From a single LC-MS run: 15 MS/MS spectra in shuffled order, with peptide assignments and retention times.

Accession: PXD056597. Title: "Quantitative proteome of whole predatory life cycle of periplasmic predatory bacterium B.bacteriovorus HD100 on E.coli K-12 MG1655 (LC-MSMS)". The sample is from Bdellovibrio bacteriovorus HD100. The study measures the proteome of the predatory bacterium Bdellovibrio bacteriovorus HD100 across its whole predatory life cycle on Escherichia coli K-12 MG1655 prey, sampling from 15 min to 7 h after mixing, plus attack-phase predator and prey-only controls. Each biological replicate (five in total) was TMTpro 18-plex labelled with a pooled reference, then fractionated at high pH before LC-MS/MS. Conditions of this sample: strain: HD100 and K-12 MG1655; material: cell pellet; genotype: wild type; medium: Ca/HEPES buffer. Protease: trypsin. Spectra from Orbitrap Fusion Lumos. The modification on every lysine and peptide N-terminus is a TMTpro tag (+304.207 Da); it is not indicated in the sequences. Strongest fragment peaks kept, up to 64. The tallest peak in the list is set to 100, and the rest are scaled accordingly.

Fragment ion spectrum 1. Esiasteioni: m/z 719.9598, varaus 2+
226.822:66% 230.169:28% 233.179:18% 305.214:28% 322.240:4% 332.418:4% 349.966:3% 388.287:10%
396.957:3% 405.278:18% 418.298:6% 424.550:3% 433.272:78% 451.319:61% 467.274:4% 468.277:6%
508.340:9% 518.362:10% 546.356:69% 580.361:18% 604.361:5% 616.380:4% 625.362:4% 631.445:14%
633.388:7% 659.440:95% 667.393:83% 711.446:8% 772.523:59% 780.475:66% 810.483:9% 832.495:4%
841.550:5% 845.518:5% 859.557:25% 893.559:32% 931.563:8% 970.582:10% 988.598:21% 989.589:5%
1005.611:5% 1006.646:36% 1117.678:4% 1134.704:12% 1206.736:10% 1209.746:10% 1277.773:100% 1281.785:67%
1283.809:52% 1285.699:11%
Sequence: QLILSEK
Est. probability: 0.99
Peak identities: 451.32 -> y1 | 580.36 -> y2 | 667.39 -> y3 | 780.48 -> y4 | 893.56 -> y5 | 1006.65 -> y6 | 433.27 -> b1 | 546.36 -> b2 | 659.44 -> b3 | 772.52 -> b4 | 859.56 -> b5 | 988.60 -> b6 | 841.55 -> b5-H2O | 970.58 -> b6-H2O | 405.28 -> a1 | 518.36 -> a2 | 631.45 -> a3 | 711.45 -> p-NH3^2+ | 305.21 -> cleaved tag
RT: 64.5 min

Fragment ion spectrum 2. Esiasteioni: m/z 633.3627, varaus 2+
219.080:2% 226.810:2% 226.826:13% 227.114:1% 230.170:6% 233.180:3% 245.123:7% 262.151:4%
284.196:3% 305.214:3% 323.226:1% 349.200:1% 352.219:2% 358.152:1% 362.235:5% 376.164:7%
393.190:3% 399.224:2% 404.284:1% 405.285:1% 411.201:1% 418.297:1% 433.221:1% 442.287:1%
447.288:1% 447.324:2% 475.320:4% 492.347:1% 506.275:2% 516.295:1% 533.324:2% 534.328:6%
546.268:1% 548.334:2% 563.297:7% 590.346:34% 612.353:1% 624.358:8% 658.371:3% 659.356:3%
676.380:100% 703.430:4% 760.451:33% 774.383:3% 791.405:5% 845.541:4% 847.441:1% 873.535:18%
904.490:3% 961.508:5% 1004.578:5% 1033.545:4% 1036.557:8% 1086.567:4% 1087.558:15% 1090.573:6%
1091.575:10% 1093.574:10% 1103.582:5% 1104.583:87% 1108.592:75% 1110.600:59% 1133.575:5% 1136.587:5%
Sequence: GIDLGLMSR
Est. probability: 0.99
Peak identities: 262.15 -> y2 | 393.19 -> y3 | 506.28 -> y4 | 563.30 -> y5 | 676.38 -> y6 | 791.41 -> y7 | 904.49 -> y8 | 362.24 -> b1 | 475.32 -> b2 | 590.35 -> b3 | 703.43 -> b4 | 760.45 -> b5 | 873.54 -> b6 | 1004.58 -> b7 | 245.12 -> y2-NH3 | 376.16 -> y3-NH3 | 546.27 -> y5-NH3 | 658.37 -> y6-H2O | 659.36 -> y6-NH3 | 774.38 -> y7-NH3 | 447.32 -> a2 | 845.54 -> a6 | 624.36 -> p-H2O^2+ | 219.08 -> int(MS) | 284.20 -> int(LGL) | 399.22 -> int(IDLG) | 305.21 -> cleaved tag
RT: 71.2 min

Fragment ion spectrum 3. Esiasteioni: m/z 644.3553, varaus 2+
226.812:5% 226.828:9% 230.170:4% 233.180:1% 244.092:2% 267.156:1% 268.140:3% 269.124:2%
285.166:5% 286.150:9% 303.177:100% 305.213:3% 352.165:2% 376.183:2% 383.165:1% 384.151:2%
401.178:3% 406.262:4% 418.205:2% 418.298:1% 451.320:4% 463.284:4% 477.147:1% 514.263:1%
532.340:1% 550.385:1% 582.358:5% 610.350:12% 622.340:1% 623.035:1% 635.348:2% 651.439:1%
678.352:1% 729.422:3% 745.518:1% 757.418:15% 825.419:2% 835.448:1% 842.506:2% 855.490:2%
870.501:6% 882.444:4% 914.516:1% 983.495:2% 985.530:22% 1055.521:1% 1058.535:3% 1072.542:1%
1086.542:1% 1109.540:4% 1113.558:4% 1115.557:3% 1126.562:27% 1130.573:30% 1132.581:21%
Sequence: TGFFLDQR
Est. probability: 0.99
Peak identities: 303.18 -> y2 | 418.21 -> y3 | 678.35 -> y5 | 825.42 -> y6 | 882.44 -> y7 | 406.26 -> b1 | 463.28 -> b2 | 610.35 -> b3 | 757.42 -> b4 | 870.50 -> b5 | 985.53 -> b6 | 285.17 -> y2-H2O | 286.15 -> y2-NH3 | 401.18 -> y3-NH3 | 514.26 -> y4-NH3 | 582.36 -> a3 | 729.42 -> a4 | 842.51 -> a5 | 635.35 -> p-H2O^2+ | 244.09 -> int(DQ) | 352.17 -> int(GFF) | 376.18 -> int(FLD) | 305.21 -> cleaved tag
RT: 67.8 min

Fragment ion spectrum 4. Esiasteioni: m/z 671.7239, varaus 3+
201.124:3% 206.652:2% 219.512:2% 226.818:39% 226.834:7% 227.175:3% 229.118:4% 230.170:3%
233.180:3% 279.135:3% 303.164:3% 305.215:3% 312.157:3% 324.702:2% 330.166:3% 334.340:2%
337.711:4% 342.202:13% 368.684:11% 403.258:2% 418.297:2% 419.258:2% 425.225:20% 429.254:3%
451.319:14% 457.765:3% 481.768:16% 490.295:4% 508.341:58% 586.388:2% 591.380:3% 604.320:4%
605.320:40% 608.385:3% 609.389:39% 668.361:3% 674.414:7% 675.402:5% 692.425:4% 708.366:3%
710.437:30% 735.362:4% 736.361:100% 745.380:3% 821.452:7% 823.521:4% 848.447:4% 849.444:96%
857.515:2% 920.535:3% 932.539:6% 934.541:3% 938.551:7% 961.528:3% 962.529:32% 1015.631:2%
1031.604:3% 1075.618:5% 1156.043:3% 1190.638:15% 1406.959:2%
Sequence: NADMLLLDLTTGK
Est. probability: 0.99
Peak identities: 451.32 -> y1 | 508.34 -> y2 | 609.39 -> y3 | 710.44 -> y4 | 823.52 -> y5 | 938.55 -> y6 | 419.26 -> b1 | 490.30 -> b2 | 605.32 -> b3 | 736.36 -> b4 | 849.44 -> b5 | 962.53 -> b6 | 1075.62 -> b7 | 1190.64 -> b8 | 591.38 -> y3-H2O | 692.43 -> y4-H2O | 403.26 -> y5-H2O^2+ | 920.54 -> y6-H2O | 708.37 -> a4 | 821.45 -> a5 | 934.54 -> a6 | 201.12 -> int(LD-CO) | 227.18 -> int(LL) | 229.12 -> int(LD) | 312.16 -> int(DLT-H2O) | 330.17 -> int(DLT) | 342.20 -> int(LLD) | 305.22 -> cleaved tag
RT: 89.8 min

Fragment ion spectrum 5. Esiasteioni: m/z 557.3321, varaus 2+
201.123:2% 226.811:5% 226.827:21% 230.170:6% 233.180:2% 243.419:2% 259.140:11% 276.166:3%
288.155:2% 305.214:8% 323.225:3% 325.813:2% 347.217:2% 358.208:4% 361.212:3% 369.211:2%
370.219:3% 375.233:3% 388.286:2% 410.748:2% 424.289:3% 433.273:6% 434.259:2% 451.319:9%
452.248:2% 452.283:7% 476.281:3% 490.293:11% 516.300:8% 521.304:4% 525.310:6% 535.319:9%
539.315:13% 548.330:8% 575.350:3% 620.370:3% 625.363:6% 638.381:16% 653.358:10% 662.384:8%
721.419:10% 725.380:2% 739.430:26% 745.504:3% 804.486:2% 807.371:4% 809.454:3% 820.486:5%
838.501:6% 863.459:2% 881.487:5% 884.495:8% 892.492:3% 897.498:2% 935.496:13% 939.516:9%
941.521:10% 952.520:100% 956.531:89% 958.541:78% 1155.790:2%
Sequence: FSVTVTR
Est. probability: 0.99
Peak identities: 276.17 -> y2 | 375.23 -> y3 | 476.28 -> y4 | 575.35 -> y5 | 662.38 -> y6 | 452.28 -> b1 | 539.32 -> b2 | 638.38 -> b3 | 739.43 -> b4 | 838.50 -> b5 | 259.14 -> y2-NH3 | 358.21 -> y3-NH3 | 521.30 -> b2-H2O | 620.37 -> b3-H2O | 721.42 -> b4-H2O | 820.49 -> b5-H2O | 424.29 -> a1 | 548.33 -> p-H2O^2+ | 288.16 -> int(SVT) | 305.21 -> cleaved tag
RT: 56.0 min

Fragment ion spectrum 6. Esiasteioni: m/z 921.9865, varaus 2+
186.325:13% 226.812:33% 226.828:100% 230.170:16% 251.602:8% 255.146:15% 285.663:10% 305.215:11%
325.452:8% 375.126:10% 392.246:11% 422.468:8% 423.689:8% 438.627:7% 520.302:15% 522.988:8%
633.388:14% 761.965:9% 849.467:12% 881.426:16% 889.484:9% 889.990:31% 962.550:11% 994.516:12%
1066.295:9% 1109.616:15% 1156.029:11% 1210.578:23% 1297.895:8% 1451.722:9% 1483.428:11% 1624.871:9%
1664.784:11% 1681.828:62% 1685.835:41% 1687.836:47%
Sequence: SQISEIFANYNPR
Est. probability: 0.99
Peak identities: 881.43 -> y7 | 994.52 -> y8 | 1210.58 -> y10 | 1451.72 -> y12 | 392.25 -> b1 | 520.30 -> b2 | 633.39 -> b3 | 849.47 -> b5 | 962.55 -> b6 | 1109.62 -> b7 | 255.15 -> y2-NH3 | 305.22 -> cleaved tag
RT: 76.0 min

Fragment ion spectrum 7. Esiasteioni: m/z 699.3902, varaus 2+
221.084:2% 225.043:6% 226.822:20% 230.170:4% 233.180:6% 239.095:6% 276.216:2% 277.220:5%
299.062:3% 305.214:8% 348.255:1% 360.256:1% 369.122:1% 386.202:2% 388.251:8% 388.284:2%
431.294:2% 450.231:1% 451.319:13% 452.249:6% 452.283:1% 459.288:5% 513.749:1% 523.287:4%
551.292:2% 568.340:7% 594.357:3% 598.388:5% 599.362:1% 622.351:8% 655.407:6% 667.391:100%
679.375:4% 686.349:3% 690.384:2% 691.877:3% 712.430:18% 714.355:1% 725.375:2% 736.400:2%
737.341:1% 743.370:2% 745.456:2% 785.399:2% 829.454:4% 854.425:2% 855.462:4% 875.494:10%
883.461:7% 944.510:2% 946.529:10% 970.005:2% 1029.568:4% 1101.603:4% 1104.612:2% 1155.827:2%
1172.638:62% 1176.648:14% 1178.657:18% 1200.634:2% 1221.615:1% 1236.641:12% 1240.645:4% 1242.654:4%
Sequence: M(ox)AYGGFK
Est. probability: 0.99
Peak identities: 451.32 -> y1 | 598.39 -> y2 | 655.41 -> y3 | 712.43 -> y4 | 875.49 -> y5 | 946.53 -> y6 | 452.25 -> b1 | 523.29 -> b2 | 686.35 -> b3 | 743.37 -> b4 | 459.29 -> b2-CH4SO | 622.35 -> b3-CH4SO | 679.38 -> b4-CH4SO | 883.46 -> b6-CH4SO | 667.39 -> p-CH4SO^2+ | 690.38 -> p-H2O^2+ | 305.21 -> cleaved tag
RT: 53.3 min

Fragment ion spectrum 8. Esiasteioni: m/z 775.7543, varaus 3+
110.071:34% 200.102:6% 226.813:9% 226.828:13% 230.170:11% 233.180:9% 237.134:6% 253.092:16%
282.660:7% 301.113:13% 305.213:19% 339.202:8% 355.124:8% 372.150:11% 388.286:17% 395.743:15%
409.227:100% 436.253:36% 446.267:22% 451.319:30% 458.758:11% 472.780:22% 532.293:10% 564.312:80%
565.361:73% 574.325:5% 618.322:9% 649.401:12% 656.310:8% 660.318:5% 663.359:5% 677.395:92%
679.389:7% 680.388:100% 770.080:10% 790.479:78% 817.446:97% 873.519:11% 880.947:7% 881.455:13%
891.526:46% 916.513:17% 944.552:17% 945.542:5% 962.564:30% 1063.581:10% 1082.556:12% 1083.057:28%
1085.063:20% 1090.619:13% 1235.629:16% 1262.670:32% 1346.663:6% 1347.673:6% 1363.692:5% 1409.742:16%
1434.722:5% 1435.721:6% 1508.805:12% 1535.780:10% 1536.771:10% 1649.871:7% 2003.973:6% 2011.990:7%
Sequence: MQILTAQGDFVHDNK
Est. probability: 0.99
Peak identities: 451.32 -> y1 | 565.36 -> y2 | 680.39 -> y3 | 817.45 -> y4 | 409.23 -> y4^2+ | 916.51 -> y5 | 458.76 -> y5^2+ | 1063.58 -> y6 | 532.29 -> y6^2+ | 1235.63 -> y8 | 618.32 -> y8^2+ | 1363.69 -> y9 | 1434.72 -> y10 | 1535.78 -> y11 | 436.25 -> b1 | 564.31 -> b2 | 677.40 -> b3 | 790.48 -> b4 | 891.53 -> b5 | 962.56 -> b6 | 1090.62 -> b7 | 1262.67 -> b9 | 1409.74 -> b10 | 1508.81 -> b11 | 880.95 -> b13^2+ | 663.36 -> y3-NH3 | 1346.66 -> y9-NH3 | 873.52 -> b5-H2O | 944.55 -> b6-H2O | 945.54 -> b6-NH3 | 649.40 -> a3 | 770.08 -> p-NH3^3+ | 200.10 -> int(AQ) | 237.13 -> int(VH) | 253.09 -> int(HD) | 301.11 -> int(QGD) | 372.15 -> int(AQGD) | 110.07 -> imm. H | 305.21 -> cleaved tag | 881.46 -> b13^2+ isotope | 1347.67 -> y9-NH3 isotope | 1435.72 -> y10 isotope | 1536.77 -> y11 isotope
RT: 70.8 min

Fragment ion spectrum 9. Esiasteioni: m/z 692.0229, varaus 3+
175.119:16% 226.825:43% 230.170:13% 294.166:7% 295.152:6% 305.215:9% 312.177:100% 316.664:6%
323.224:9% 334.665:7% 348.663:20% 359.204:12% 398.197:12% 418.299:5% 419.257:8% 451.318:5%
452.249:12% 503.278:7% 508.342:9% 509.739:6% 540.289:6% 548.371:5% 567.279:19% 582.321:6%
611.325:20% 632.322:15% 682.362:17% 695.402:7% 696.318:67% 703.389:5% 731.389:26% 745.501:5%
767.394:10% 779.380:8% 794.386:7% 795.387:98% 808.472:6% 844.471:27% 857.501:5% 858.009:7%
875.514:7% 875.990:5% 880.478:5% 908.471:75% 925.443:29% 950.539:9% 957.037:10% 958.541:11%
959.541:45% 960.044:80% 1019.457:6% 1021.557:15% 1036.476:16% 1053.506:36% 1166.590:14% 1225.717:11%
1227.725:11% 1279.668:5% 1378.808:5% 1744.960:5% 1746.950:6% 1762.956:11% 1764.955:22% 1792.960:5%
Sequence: M(ox)DEVLIQENAALDHR
Est. probability: 0.99
Peak identities: 175.12 -> y1 | 312.18 -> y2 | 540.29 -> y4 | 611.33 -> y5 | 682.36 -> y6 | 925.44 -> y8 | 1053.51 -> y9 | 1166.59 -> y10 | 1279.67 -> y11 | 452.25 -> b1 | 567.28 -> b2 | 696.32 -> b3 | 795.39 -> b4 | 908.47 -> b5 | 1021.56 -> b6 | 294.17 -> y2-H2O | 295.15 -> y2-NH3 | 779.38 -> y7-NH3 | 1036.48 -> y9-NH3 | 503.28 -> b2-CH4SO | 632.32 -> b3-CH4SO | 731.39 -> b4-CH4SO | 844.47 -> b5-CH4SO | 767.39 -> a4 | 880.48 -> a5 | 305.22 -> cleaved tag
RT: 57.0 min

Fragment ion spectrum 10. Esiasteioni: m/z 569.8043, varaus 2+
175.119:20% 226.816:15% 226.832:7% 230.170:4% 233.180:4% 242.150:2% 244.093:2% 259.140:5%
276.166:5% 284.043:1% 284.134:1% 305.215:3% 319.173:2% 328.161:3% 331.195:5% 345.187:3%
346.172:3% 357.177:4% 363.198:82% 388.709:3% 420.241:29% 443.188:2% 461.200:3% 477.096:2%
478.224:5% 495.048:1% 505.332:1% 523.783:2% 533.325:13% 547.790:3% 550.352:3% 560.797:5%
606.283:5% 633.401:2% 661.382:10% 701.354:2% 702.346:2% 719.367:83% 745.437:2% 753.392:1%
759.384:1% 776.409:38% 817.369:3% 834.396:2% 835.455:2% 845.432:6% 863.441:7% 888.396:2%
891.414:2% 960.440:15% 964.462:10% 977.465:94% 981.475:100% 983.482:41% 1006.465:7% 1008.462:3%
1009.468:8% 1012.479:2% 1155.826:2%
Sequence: DLQDSTR
Est. probability: 0.99
Peak identities: 175.12 -> y1 | 276.17 -> y2 | 363.20 -> y3 | 478.22 -> y4 | 606.28 -> y5 | 719.37 -> y6 | 420.24 -> b1 | 533.33 -> b2 | 661.38 -> b3 | 776.41 -> b4 | 863.44 -> b5 | 259.14 -> y2-NH3 | 345.19 -> y3-H2O | 346.17 -> y3-NH3 | 461.20 -> y4-NH3 | 701.35 -> y6-H2O | 702.35 -> y6-NH3 | 759.38 -> b4-NH3 | 845.43 -> b5-H2O | 505.33 -> a2 | 560.80 -> p-H2O^2+ | 242.15 -> int(LQ) | 244.09 -> int(QD) | 357.18 -> int(LQD) | 305.22 -> cleaved tag
RT: 31.7 min

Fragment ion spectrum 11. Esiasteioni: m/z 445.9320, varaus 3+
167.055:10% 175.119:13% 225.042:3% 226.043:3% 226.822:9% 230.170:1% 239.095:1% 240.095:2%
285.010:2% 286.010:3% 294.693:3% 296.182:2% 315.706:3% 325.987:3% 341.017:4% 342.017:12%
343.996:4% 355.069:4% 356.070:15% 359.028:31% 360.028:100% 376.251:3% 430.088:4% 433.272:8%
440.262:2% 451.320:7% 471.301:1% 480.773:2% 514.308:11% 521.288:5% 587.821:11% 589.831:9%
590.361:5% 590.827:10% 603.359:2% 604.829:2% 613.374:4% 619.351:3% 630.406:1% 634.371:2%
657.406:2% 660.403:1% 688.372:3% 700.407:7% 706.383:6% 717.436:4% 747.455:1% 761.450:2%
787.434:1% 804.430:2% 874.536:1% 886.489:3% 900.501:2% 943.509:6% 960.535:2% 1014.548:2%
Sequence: AGWSVSIRR
Est. probability: 0.99
Peak identities: 175.12 -> y1 | 630.41 -> y5 | 315.71 -> y5^2+ | 717.44 -> y6 | 960.54 -> y8 | 480.77 -> y8^2+ | 376.25 -> b1 | 433.27 -> b2 | 619.35 -> b3 | 706.38 -> b4 | 514.31 -> y4-NH3 | 613.37 -> y5-NH3 | 700.41 -> y6-NH3 | 886.49 -> y7-NH3 | 943.51 -> y8-NH3 | 688.37 -> b4-H2O | 787.43 -> b5-H2O
RT: 51.6 min

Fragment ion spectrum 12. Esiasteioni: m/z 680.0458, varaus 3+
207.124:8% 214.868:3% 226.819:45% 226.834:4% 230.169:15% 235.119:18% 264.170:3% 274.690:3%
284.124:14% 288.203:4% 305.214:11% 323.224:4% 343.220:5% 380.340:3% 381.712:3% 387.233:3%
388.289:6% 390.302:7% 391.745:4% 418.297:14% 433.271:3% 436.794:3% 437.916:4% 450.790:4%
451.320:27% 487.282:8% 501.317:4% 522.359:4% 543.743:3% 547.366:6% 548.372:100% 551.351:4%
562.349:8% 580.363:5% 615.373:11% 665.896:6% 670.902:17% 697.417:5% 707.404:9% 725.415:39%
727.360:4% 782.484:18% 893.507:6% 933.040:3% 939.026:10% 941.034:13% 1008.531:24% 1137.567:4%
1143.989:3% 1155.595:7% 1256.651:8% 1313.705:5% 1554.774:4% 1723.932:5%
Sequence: IGSYPADFTPHPK
Est. probability: 0.99
Peak identities: 451.32 -> y1 | 548.37 -> y2 | 274.69 -> y2^2+ | 343.22 -> y3^2+ | 782.48 -> y4 | 391.75 -> y4^2+ | 1313.71 -> y9 | 418.30 -> b1 | 562.35 -> b3 | 725.42 -> b4 | 893.51 -> b6 | 1008.53 -> b7 | 1155.60 -> b8 | 1256.65 -> b9 | 433.27 -> y5-H2O^2+ | 707.40 -> b4-H2O | 390.30 -> a1 | 697.42 -> a4 | 207.12 -> int(PH-CO) | 235.12 -> int(PH) | 284.12 -> int(PAD) | 305.21 -> cleaved tag
RT: 64.2 min

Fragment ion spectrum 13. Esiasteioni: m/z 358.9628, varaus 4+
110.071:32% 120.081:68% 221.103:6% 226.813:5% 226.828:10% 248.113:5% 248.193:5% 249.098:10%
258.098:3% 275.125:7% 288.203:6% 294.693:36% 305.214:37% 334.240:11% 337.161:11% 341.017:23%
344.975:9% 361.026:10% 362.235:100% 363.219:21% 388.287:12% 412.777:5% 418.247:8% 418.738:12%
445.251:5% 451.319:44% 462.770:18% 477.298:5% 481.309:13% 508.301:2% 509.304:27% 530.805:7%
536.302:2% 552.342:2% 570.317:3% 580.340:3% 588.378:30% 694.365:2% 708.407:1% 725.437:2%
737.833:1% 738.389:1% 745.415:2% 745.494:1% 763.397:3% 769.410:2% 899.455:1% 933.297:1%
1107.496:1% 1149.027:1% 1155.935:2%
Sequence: GFAQHHK
Est. probability: 0.99
Peak identities: 451.32 -> y1 | 588.38 -> y2 | 294.69 -> y2^2+ | 725.44 -> y3 | 363.22 -> y3^2+ | 462.77 -> y5^2+ | 536.30 -> y6^2+ | 362.24 -> b1 | 509.30 -> b2 | 580.34 -> b3 | 418.74 -> y4-NH3^2+ | 334.24 -> a1 | 481.31 -> a2 | 552.34 -> a3 | 275.13 -> int(HH) | 337.16 -> int(AQH) | 110.07 -> imm. H | 120.08 -> imm. F | 305.21 -> cleaved tag
RT: 31.1 min

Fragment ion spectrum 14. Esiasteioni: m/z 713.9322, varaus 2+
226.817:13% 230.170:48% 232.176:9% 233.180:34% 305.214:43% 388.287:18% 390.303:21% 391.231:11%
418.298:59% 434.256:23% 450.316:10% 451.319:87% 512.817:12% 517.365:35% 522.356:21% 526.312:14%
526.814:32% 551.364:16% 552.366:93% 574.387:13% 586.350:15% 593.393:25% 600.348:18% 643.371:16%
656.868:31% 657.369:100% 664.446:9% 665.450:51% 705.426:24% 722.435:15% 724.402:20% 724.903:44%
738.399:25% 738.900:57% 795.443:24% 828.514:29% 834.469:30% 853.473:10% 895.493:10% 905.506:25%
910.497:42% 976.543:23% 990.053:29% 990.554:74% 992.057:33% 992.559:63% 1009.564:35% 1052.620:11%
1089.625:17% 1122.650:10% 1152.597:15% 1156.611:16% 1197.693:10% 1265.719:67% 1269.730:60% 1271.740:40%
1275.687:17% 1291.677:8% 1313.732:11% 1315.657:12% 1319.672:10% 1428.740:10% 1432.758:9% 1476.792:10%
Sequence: LVGMEAAK
Est. probability: 0.99
Peak identities: 451.32 -> y1 | 522.36 -> y2 | 593.39 -> y3 | 722.44 -> y4 | 853.47 -> y5 | 910.50 -> y6 | 1009.56 -> y7 | 418.30 -> b1 | 517.37 -> b2 | 574.39 -> b3 | 705.43 -> b4 | 834.47 -> b5 | 905.51 -> b6 | 976.54 -> b7 | 390.30 -> a1 | 305.21 -> cleaved tag
Probably co-isolated: EKGEFNYLTK, charge 3, m/z 714.42; its peaks: 552.37 -> y2 | 665.45 -> y3 | 828.51 -> y4 | 1052.62 -> b4 | 1089.63 -> y6 | 1275.69 -> y8 | 1313.73 -> b6 | 1476.79 -> b7
RT: 63.0 min

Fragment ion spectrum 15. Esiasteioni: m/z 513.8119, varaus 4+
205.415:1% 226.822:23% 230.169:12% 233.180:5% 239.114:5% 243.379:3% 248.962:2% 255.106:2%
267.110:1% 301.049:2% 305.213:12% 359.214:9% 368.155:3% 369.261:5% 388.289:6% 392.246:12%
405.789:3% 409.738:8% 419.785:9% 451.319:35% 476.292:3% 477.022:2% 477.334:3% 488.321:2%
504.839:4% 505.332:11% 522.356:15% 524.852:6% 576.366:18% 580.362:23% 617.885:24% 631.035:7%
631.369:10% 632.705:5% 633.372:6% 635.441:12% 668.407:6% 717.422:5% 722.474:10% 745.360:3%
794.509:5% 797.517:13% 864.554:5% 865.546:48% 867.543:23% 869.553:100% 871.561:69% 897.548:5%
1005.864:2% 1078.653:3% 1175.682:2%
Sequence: KTPLADTHEK
Est. probability: 0.99
Peak identities: 451.32 -> y1 | 580.36 -> y2 | 717.42 -> y3 | 359.21 -> y3^2+ | 409.74 -> y4^2+ | 369.26 -> b1^2+ | 419.79 -> b2^2+ | 524.85 -> b4^2+ | 617.89 -> b6^2+ | 668.41 -> b7^2+ | 368.16 -> int(THE) | 305.21 -> cleaved tag
RT: 43.1 min